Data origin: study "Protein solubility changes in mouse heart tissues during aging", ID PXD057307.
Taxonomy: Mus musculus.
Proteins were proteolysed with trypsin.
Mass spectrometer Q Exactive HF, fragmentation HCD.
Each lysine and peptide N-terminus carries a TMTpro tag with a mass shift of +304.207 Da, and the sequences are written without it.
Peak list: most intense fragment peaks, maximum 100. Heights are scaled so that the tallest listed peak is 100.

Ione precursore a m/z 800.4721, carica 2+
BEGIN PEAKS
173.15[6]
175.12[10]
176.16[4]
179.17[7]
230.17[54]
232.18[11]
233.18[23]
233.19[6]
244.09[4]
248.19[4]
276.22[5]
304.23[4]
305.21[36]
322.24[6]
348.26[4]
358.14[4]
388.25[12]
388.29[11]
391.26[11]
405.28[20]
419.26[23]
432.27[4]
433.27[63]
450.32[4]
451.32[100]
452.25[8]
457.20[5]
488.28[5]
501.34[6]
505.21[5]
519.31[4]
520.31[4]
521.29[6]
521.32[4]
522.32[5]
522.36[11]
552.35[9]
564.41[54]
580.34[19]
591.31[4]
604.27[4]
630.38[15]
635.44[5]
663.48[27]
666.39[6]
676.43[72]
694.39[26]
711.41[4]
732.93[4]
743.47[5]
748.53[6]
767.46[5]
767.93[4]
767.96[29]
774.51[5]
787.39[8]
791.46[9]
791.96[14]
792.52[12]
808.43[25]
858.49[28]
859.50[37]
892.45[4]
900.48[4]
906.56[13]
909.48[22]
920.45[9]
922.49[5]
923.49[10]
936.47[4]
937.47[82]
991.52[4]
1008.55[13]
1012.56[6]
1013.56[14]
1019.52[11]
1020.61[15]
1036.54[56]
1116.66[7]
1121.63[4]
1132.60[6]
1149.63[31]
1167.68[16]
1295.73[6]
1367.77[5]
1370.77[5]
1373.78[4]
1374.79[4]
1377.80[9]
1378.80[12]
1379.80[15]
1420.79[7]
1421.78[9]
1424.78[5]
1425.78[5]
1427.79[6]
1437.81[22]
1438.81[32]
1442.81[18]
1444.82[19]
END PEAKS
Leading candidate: QFNNEVLK
Estimated probability: 99%
Alternative assignments: nothing close
PTMs: only the fixed ones
Formula: C60[13C]14H120N14[15N]4O20
Calculated monoisotopic mass: 1598.9277 Da
Mass error: +1.2 ppm
Share of listed intensity explained: 50%
Protein: Golgi-associated plant pathogenesis-related protein 1 (Glipr2, Q9CYL5)
Location: 8-15
Taxon: Mus musculus
Precursor neutral mass: 1598.930 Da
Assignments: y1 = 451.32, y2 = 564.41, y3 = 663.48, y4 = 792.52, y5 = 906.56, y6 = 1020.61, y7 = 1167.68, b1 = 433.27, b2 = 580.34, b3 = 694.39, b4 = 808.43, b5 = 937.47, b6 = 1036.54, b7 = 1149.63, y4-18 = 774.51, y4-17^2 = 388.25, b5-17 = 920.45, b6-17 = 1019.52, b7-17 = 1132.60, a1 = 405.28, a2 = 552.35, a3 = 666.39, a5 = 909.48, a6 = 1008.55, a7 = 1121.63, parent-18^2 = 791.46, parent-17^2 = 791.96, NE internal = 244.09, NNE internal = 358.14, NNEV internal = 457.20, FNNE internal = 505.21, intact tag = 305.21